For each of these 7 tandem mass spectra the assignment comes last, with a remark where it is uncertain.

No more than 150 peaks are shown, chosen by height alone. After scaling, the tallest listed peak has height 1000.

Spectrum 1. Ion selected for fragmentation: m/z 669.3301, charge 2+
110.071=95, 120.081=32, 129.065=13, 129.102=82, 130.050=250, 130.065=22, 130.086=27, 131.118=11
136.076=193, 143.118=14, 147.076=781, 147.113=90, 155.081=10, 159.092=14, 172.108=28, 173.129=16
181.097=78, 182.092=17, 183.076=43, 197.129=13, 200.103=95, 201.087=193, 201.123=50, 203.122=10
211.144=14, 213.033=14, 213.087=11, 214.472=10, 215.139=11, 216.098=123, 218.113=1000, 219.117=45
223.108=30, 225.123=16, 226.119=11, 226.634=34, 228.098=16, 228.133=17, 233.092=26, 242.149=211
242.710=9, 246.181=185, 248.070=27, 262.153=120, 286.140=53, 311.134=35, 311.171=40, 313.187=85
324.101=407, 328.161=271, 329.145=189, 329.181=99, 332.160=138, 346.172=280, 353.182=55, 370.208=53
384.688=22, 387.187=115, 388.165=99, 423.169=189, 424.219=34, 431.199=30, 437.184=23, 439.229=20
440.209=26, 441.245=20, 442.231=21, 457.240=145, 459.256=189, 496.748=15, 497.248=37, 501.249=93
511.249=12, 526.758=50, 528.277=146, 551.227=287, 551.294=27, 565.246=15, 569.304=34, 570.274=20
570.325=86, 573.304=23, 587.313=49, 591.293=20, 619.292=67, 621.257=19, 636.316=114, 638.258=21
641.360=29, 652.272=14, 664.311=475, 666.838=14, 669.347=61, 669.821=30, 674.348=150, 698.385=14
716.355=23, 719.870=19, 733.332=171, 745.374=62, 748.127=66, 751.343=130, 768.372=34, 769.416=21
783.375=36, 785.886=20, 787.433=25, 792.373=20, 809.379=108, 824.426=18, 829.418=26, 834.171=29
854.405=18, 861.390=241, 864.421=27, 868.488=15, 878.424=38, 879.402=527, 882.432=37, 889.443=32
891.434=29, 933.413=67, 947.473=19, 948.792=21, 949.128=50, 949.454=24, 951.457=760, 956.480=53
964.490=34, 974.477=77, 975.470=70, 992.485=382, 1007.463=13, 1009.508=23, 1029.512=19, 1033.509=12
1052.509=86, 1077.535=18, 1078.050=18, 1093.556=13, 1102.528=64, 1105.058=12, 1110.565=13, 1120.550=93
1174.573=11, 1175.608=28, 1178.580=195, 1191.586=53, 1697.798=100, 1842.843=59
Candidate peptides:
#1 YC(+57.02)VQLSQIQAQ	0.99
Elemental formula: C57H92N16O19S | Calculated monoisotopic mass: 1336.6445 Da | Termini: one end was not made by the enzyme | Order not shown by the fragments: Y1-C2
Peak labels: [(129.07, "y1-H2O"), (130.05, "y1-NH3"), (136.08, "Y immonium"), (147.08, "y1"), (173.13, "LS-CO internal"), (200.10, "y2-H2O"), (201.09, "y2-NH3"), (201.12, "LS internal"), (216.10, "SQ internal"), (218.11, "y2"), (219.12, "y2+i"), (228.13, "VQ internal"), (242.15, "QL internal"), (311.17, "QLS-H2O internal"), (313.19, "IQA internal"), (324.10, "b2"), (328.16, "y3-H2O"), (329.15, "y3-NH3"), (329.18, "QLS internal"), (346.17, "y3"), (370.21, "QIQ internal"), (388.17, "C(+57.02)VQ internal"), (423.17, "b3"), (441.25, "y4-H2O"), (442.23, "y4-NH3"), (457.24, "QLSQ internal"), (459.26, "y4"), (501.25, "C(+57.02)VQL internal"), (551.23, "b4"), (587.31, "y5"), (636.32, "a5"), (664.31, "b5"), (674.35, "y6"), (733.33, "b6-H2O"), (751.34, "b6"), (769.42, "y7-H2O"), (787.43, "y7"), (861.39, "b7-H2O"), (879.40, "b7"), (964.49, "a8"), (974.48, "b8-H2O"), (992.49, "b8"), (1102.53, "b9-H2O"), (1120.55, "b9"), (1191.59, "b10")]

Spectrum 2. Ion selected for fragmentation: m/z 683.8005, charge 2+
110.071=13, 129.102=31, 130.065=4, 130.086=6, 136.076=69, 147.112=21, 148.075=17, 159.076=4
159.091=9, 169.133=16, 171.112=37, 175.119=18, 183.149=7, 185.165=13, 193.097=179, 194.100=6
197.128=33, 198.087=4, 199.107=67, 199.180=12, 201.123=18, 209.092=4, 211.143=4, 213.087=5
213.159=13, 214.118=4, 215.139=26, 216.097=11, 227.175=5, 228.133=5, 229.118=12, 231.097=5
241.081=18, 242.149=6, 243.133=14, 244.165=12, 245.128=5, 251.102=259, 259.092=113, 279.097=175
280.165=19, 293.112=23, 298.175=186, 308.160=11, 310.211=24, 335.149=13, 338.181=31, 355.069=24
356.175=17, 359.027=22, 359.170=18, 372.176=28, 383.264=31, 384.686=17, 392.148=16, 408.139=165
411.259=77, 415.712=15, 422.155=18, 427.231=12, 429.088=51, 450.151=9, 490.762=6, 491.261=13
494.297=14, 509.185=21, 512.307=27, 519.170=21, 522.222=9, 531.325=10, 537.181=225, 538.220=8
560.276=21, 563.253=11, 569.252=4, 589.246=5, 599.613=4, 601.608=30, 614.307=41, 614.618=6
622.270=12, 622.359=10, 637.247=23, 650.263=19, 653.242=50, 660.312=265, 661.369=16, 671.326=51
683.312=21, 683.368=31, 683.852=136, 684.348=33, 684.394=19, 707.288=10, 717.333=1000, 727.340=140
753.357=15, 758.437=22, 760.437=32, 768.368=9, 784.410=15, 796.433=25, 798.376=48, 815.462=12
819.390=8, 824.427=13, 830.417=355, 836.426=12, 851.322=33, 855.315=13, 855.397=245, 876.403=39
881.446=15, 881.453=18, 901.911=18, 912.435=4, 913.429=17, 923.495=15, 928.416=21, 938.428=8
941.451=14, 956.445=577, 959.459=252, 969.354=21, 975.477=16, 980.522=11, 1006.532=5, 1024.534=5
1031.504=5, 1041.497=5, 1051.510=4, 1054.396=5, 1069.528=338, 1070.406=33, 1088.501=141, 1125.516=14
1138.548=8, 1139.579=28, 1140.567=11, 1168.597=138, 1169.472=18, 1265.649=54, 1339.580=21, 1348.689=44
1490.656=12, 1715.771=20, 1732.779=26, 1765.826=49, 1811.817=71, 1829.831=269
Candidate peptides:
#1 DYEEIGPS(+27.99)IC(+57.02)R	0.85
Elemental formula: C57H87N15O22S | Calculated monoisotopic mass: 1365.5871 Da | Order not shown by the fragments: D1-Y2, P7-I9
Peak labels: [(136.08, "Y immonium"), (171.11, "IG internal"), (175.12, "y1"), (201.12, "S(+27.99)I-CO internal"), (213.09, "PS(+27.99) internal"), (215.14, "EI-CO internal"), (229.12, "S(+27.99)I internal"), (231.10, "EE-CO internal"), (241.08, "EE-H2O internal"), (243.13, "EI internal"), (251.10, "a2"), (259.09, "EE internal"), (279.10, "b2"), (293.11, "YE internal"), (335.15, "y2"), (359.17, "y6(2+)"), (372.18, "EEI internal"), (408.14, "b3"), (415.71, "y7(2+)"), (422.16, "YEE internal"), (509.19, "a4"), (519.17, "b4-H2O"), (537.18, "b4"), (622.27, "a5"), (650.26, "b5"), (660.31, "y5"), (707.29, "b6"), (717.33, "y6"), (830.42, "y7"), (941.45, "y8-H2O"), (959.46, "y8"), (1088.50, "y9")]

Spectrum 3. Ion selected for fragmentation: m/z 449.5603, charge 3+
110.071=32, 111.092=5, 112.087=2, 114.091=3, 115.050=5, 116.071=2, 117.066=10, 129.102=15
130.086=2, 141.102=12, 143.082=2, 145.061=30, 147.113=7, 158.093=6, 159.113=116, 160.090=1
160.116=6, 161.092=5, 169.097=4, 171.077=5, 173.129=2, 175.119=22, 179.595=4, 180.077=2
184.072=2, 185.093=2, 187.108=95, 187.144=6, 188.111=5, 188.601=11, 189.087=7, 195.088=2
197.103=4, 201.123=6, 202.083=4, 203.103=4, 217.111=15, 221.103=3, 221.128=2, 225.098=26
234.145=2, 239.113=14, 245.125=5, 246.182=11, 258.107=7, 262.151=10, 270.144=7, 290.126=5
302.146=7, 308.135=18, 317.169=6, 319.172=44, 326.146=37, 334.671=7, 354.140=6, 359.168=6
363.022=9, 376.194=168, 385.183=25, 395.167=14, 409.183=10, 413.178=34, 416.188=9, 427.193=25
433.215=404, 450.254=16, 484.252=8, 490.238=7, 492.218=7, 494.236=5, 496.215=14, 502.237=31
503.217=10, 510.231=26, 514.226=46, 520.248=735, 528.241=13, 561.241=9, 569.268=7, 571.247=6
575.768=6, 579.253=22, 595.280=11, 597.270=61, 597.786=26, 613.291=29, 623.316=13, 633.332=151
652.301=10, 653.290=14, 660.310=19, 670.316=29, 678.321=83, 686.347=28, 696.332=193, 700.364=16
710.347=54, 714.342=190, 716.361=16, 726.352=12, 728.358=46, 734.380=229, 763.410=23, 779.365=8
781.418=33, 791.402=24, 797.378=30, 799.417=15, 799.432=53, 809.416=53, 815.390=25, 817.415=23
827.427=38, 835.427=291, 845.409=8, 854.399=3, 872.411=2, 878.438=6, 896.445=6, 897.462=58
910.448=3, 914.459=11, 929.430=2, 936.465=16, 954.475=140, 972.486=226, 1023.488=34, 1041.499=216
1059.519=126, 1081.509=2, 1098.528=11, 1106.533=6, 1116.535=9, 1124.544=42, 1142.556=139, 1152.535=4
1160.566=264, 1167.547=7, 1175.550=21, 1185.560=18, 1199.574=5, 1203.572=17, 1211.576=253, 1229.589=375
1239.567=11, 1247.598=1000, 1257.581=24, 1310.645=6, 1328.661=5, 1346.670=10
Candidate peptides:
#1 VSTSHTTISGGGSR	0.99
Elemental formula: C53H91N19O22 | Calculated monoisotopic mass: 1345.6586 Da | Termini: one end was not made by the enzyme | Order not shown by the fragments: none
Peak labels: [(110.07, "H immonium"), (112.09, "R-NH3 immonium"), (115.05, "GG internal"), (117.07, "SG-CO internal"), (145.06, "SG internal"), (158.09, "y1-NH3"), (159.11, "a2"), (160.09, "y3(2+)"), (160.12, "a2+i"), (161.09, "ST-CO internal"), (169.10, "b2-H2O"), (171.08, "ST-H2O internal"), (173.13, "IS-CO internal"), (175.12, "y1"), (179.60, "y4-H2O(2+)"), (184.07, "SGG-H2O internal"), (185.09, "TT-H2O internal"), (187.11, "b2"), (188.11, "b2+i"), (188.60, "y4(2+)"), (189.09, "ST internal"), (197.10, "SH-CO internal"), (201.12, "IS internal"), (202.08, "SGG internal"), (203.10, "TT internal"), (217.11, "y5(2+)"), (221.10, "HT-H2O internal"), (225.10, "SH internal"), (239.11, "HT internal"), (245.13, "y2-NH3"), (262.15, "y2"), (270.14, "b3-H2O"), (302.15, "y3-NH3"), (308.14, "TSH-H2O internal"), (317.17, "y7(2+)"), (319.17, "y3"), (326.15, "TSH internal"), (359.17, "y4-NH3"), (376.19, "y4"), (413.18, "STSH internal"), (416.19, "y5-NH3"), (427.19, "TSHT internal"), (433.22, "y5"), (494.24, "b5-H2O"), (502.24, "y6-H2O"), (503.22, "y6-NH3"), (520.25, "y6"), (595.28, "b6-H2O"), (613.29, "b6"), (633.33, "y7"), (686.35, "a7"), (696.33, "b7-H2O"), (714.34, "b7"), (734.38, "y8"), (799.43, "a8"), (809.42, "b8-H2O"), (817.42, "y9-H2O"), (827.43, "b8"), (835.43, "y9"), (896.45, "b9-H2O"), (914.46, "b9"), (954.48, "y10-H2O"), (972.49, "y10"), (1041.50, "y11-H2O"), (1059.52, "y11"), (1142.56, "y12-H2O"), (1160.57, "y12"), (1229.59, "y13-H2O"), (1247.60, "y13"), (1346.67, "p")]

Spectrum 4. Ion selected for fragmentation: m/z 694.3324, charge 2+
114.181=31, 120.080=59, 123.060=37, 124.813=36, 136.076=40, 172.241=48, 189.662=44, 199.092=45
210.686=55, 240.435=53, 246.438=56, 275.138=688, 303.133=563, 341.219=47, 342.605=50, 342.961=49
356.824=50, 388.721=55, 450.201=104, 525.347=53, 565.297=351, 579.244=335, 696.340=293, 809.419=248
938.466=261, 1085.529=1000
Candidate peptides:
#1 (+26.02)-EFFEIMPSYAK	0.90
Calculated monoisotopic mass: 1386.6530 Da | Order not shown by the fragments: E1-F2, P7-K11
Peak labels: [(120.08, "F immonium"), (136.08, "Y immonium"), (275.14, "a2"), (303.13, "b2"), (450.20, "b3"), (565.30, "y5"), (579.24, "b4"), (696.34, "y6"), (809.42, "y7"), (938.47, "y8"), (1085.53, "y9")]

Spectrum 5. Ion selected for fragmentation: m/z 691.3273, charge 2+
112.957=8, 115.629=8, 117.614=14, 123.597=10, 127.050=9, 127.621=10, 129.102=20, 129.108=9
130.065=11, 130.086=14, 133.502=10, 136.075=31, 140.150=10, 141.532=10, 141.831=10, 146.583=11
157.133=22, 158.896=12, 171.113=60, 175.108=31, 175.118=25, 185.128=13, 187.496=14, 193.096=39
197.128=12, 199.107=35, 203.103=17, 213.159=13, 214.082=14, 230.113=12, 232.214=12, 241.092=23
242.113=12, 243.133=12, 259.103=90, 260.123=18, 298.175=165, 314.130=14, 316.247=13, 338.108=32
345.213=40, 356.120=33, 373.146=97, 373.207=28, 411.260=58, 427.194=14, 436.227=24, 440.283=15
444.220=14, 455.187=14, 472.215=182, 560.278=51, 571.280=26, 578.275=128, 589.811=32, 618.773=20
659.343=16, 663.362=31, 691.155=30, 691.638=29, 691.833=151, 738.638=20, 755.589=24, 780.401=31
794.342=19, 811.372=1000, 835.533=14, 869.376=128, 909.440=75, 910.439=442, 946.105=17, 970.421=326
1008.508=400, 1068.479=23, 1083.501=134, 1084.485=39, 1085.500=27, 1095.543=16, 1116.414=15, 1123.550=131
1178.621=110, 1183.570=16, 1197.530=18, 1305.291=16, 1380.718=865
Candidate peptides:
#1 (+57.02)-NSNVVPYDFNR	0.60
Peak labels: [(136.08, "Y immonium"), (175.12, "y1"), (241.09, "b2-H2O"), (259.10, "b2"), (356.12, "b3-NH3"), (373.15, "b3"), (436.23, "y3"), (444.22, "a4"), (455.19, "b4-NH3"), (472.22, "b4"), (571.28, "b5"), (794.34, "y6-NH3"), (811.37, "y6"), (910.44, "y7"), (1123.55, "y9")]

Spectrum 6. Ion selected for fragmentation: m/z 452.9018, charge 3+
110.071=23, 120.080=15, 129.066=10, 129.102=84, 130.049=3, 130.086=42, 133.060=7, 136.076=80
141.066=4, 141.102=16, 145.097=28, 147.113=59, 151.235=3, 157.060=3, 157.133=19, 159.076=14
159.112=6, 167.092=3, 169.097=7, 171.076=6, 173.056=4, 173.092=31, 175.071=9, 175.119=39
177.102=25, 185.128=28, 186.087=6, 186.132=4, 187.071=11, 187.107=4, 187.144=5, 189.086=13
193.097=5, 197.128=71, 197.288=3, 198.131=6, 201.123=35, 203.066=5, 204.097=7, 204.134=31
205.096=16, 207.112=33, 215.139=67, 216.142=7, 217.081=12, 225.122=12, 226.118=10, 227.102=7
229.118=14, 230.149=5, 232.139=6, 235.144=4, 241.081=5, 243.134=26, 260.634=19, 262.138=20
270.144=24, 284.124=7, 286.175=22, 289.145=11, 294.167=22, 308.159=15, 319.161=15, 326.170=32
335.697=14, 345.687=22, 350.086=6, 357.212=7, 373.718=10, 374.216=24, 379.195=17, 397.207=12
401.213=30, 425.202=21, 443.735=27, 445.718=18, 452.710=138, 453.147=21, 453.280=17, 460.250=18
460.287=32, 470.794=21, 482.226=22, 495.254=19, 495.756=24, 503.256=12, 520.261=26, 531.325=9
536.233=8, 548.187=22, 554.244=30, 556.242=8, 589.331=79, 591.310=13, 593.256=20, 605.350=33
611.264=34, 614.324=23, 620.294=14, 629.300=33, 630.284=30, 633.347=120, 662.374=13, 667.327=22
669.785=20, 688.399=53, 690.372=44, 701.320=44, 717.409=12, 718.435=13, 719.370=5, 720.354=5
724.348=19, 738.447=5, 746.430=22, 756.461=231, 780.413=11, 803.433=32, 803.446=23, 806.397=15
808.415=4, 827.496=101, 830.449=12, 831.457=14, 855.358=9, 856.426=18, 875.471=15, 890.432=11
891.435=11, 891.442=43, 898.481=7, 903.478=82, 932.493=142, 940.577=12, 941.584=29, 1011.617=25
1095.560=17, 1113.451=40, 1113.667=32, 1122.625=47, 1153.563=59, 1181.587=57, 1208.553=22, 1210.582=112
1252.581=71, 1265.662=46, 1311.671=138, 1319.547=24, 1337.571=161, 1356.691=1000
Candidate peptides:
#1 HRPELIE(+57.02)YDK	0.70
Peak labels: [(110.07, "H immonium"), (129.10, "y1-H2O"), (130.09, "y1-NH3"), (136.08, "Y immonium"), (147.11, "y1"), (187.11, "b3-H2O(2+)"), (204.10, "y3-H2O(2+)"), (260.63, "b4(2+)"), (262.14, "y2"), (294.17, "b2"), (373.72, "b6(2+)"), (425.20, "y3"), (520.26, "b4"), (593.26, "y4-H2O"), (605.35, "a5"), (611.26, "y4"), (633.35, "b5"), (718.44, "a6"), (724.35, "y5"), (746.43, "b6"), (932.49, "b7"), (1095.56, "b8"), (1210.58, "b9"), (1356.69, "p")]

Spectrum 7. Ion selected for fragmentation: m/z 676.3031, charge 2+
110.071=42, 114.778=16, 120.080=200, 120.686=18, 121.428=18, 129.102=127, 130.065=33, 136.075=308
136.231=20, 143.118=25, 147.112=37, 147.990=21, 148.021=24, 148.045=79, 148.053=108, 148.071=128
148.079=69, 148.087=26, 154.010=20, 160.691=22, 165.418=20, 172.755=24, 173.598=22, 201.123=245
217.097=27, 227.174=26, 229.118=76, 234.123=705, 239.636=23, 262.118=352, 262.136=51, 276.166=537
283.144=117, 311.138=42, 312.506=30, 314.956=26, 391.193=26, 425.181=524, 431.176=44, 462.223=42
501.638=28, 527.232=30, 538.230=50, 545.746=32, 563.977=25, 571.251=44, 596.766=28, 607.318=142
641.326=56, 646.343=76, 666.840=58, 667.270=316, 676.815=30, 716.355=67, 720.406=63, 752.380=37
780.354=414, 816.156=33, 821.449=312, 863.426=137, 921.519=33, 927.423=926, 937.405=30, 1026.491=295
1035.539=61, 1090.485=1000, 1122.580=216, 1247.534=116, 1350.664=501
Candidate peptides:
#1 NFYFLEM(+15.99)N(+0.98)TR	0.99
Elemental formula: C61H86N14O19S | Calculated monoisotopic mass: 1350.5914 Da | Order not shown by the fragments: N1-F2, T9-R10
Peak labels: [(120.08, "F immonium"), (136.08, "Y immonium"), (234.12, "a2"), (262.12, "b2"), (276.17, "y2"), (283.14, "FY-CO internal"), (311.14, "FY internal"), (391.19, "y3"), (425.18, "b3"), (538.23, "y4"), (545.75, "y8(2+)"), (667.27, "y5"), (716.36, "y6-CH4SO"), (780.35, "y6"), (863.43, "y7-CH4SO"), (927.42, "y7"), (1026.49, "y8-CH4SO"), (1090.49, "y8")]

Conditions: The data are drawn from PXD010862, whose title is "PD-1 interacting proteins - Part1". Sample source (organism): Mus musculus. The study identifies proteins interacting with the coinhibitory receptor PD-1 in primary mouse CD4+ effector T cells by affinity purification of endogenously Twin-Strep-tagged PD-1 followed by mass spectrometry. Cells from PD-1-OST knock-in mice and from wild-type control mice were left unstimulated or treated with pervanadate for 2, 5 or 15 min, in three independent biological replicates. The protease here was trypsin. Acquisition instrument: Orbitrap Fusion Lumos. The peak lists were processed by MaxQuant, which moves fragments of known charge to their 1+ m/z.